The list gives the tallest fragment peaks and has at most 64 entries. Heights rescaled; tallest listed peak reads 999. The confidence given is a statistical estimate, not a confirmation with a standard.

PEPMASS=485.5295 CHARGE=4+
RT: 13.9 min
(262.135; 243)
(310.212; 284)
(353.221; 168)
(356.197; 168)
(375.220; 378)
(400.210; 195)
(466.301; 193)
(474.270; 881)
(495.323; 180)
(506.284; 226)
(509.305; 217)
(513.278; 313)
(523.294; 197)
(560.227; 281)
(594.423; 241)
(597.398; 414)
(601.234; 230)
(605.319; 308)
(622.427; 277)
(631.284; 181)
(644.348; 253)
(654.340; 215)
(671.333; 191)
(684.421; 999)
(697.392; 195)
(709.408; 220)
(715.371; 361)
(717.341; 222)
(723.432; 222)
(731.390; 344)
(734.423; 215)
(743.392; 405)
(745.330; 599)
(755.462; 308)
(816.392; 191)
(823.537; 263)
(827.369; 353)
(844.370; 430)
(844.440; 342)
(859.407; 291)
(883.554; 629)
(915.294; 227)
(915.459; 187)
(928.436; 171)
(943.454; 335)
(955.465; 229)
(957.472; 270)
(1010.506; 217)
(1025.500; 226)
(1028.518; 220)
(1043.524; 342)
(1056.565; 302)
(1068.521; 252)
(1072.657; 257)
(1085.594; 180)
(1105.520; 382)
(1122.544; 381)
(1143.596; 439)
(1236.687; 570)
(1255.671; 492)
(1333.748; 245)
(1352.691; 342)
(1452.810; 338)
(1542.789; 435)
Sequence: LVGKDMANQVKAPLVLKD (90%)
Modified residues: none | Molecular formula: C86H151N23O25S | Bond coverage: 8 of 17 | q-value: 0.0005 | Source protein: Parkinson disease protein 7 homolog (Park7, Q99LX0) | Organism: Mus musculus | Measured neutral mass: 1938.089 Da | Order not shown by the fragments: L1-M6, N8-Q9, P13-V15, K17-D18
Peaks accounted for:
262.135 → y2+
310.212 → internal PLV
375.220 → y3+
644.348 → b6+
684.421 → y6+
715.371 → b7+
755.462 → y7+
883.554 → y8+
957.472 → b9+
1255.671 → b12+

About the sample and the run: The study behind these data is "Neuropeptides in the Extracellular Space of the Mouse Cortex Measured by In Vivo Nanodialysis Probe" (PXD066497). Derived from Mus musculus. Neuropeptides in the extracellular space of mouse primary somatosensory cortex were sampled in vivo with a membrane-free silicon nanodialysis probe and analysed by LC-MS (DDA-PASEF discovery, PRM-PASEF targeted). Somatosensory cortex tissue extracts were analysed by DDA to build a spectral library and to compare peptides with local mRNA expression. Digestion enzyme: none used. Instrument = timsTOF Pro.